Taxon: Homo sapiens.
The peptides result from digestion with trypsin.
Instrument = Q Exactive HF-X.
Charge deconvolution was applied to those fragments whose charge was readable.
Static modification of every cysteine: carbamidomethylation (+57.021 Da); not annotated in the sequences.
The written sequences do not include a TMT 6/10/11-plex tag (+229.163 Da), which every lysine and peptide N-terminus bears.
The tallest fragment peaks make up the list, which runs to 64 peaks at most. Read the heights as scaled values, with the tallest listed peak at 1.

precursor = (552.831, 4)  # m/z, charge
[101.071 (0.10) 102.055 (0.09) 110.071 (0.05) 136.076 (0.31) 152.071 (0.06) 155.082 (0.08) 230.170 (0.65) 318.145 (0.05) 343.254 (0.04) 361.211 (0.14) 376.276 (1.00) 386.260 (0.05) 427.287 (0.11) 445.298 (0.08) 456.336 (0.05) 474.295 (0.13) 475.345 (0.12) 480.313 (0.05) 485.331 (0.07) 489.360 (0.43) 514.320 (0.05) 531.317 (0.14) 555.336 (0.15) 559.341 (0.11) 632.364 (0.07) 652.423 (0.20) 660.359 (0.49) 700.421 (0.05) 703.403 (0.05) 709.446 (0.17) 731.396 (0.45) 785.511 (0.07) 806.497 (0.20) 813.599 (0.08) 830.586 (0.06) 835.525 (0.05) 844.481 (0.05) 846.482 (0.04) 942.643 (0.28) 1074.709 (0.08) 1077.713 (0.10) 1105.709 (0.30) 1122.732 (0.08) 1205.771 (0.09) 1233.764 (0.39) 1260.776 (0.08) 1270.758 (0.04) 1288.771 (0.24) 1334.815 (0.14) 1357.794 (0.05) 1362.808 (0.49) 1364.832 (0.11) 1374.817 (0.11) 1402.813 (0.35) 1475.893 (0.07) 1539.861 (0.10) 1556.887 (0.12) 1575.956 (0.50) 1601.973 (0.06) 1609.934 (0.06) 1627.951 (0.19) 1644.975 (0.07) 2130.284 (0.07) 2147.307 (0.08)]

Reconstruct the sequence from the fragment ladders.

The precursor is at m/z 552.831, its charge is 4+, and its neutral mass is 2207.295 Da.

y series from the C-terminal end, starting value H2O + H+ (19.018):
y1 376.276: +357.258 = K(+229.16)
y2 489.360: +113.084 = L/I
y3 652.423: +163.063 = Y
y4 709.446: +57.023 = G
y5 806.497: +97.051 = P
y ion 1364.832: +558.335 = a stretch that the mass alone does not identify
Step from the final y ion to the whole peptide (MH+): 843.47 = a stretch that the mass alone does not identify

The b series is read from the N-terminus and starts from a proton (1.007):
b1 361.211: +360.204 = M with the terminal +229.16
b2 474.295: +113.084 = L/I
b3 531.317: +57.022 = G
b4 660.359: +129.042 = E
b5 731.396: +71.037 = A
b6 844.481: +113.085 = L/I
b8 1288.771: +444.290 = a gap, perhaps K(+229.16) + S
b9 1402.813: +114.042 = N
b11 1556.887: +154.074 = a gap, perhaps G + P
From the end of the b ladder to the whole peptide (MH+, less water): 633.40 = a stretch that the mass alone does not identify

The steps fix MLGEAL[gap 444.290]NPGYLK, where a mass stands for residues that they leave open. Leu and Ile weigh the same, so both are written L.

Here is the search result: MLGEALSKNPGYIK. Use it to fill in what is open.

444.290 = SK(+229.16) (calculated 444.290)
Its calculated mass is 2207.296 Da, and the precursor gives 2207.295.

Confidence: 99%
Explained peaks: immonium E at 102.055 | immonium Y at 136.076 | int. PG at 155.082 | cleaved tag at 230.170 | int. PGY at 318.145 | b1 at 361.211 | y1 at 376.276 | int. SK-H2O at 427.287 | int. SK at 445.298 | b2 at 474.295 | y2 at 489.360 | b3 at 531.317 | int. SKN at 559.341 | a4 at 632.364 | y3 at 652.423 | b4 at 660.359 | a5 at 703.403 | y4 at 709.446 | b5 at 731.396 | y5 at 806.497 | b6 at 844.481 | y7-NH3 at 1260.776 | b8-H2O at 1270.758 | b8 at 1288.771 | y8 at 1364.832 | a9 at 1374.817 | b9 at 1402.813 | b11-NH3 at 1539.861 | b11 at 1556.887